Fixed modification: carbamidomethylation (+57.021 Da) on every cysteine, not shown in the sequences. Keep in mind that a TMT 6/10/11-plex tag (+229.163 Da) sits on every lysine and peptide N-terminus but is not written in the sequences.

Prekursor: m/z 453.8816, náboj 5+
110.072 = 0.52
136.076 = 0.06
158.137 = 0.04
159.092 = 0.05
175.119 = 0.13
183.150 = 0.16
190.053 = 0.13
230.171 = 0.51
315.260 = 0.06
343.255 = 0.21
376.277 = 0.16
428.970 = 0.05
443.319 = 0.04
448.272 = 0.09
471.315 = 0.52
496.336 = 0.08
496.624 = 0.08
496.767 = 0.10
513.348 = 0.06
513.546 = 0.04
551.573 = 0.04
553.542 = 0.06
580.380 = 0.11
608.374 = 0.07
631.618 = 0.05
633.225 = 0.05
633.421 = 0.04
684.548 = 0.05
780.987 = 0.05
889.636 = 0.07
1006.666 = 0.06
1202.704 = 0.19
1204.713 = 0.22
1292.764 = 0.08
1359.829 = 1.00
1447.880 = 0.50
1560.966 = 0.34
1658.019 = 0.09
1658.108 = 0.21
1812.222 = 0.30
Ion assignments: b2 = 471.315 | imm H = 110.072 | intact tag = 230.171 | y8 = 1447.880 | y9 = 1560.966 | b1 = 343.255 | y1 = 175.119 | a3 = 580.380 | y10 = 1658.019 | y3 = 889.636 | b3 = 608.374 | a1 = 315.260 | imm W = 159.092 | y9++ = 780.987 | a2 = 443.319
Top candidate: LQHPLGVTWDKKR
How sure: 0.99
Mods: only the fixed ones; Chemical formula: C96[13C]12H176N25[15N]3O24; Mass error: -0.4 ppm; Explained intensity: 49%; Bond coverage: 7 of 12; From protein: NHL repeat-containing protein 2 (NHLRC2, Q8NBF2); Position in protein: 474-486; Taxon: Homo sapiens; Order not shown by the fragments: G6-D10

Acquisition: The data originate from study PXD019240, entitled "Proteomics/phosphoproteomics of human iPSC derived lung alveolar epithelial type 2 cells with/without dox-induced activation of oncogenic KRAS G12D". Origin (species): Homo sapiens. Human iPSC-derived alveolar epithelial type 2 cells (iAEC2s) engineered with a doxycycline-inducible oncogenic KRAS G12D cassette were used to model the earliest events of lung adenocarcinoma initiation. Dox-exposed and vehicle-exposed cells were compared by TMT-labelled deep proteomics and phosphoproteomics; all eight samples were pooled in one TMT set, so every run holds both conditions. Sample details: strain: iPSC line with NKX2-1 GFP and SFTPC tdTomato reporters; material: iPSC-derived alveolar epithelial type 2 cells; genotype: doxycycline-inducible KRAS G12D in AAVS1; extract: whole proteome; tmt mix: doxycycline vs vehicle. Protease for the digest: trypsin. The spectra were recorded on Q Exactive HF-X. Fragment peaks have been charge-reduced to 1+ wherever their charge could be determined.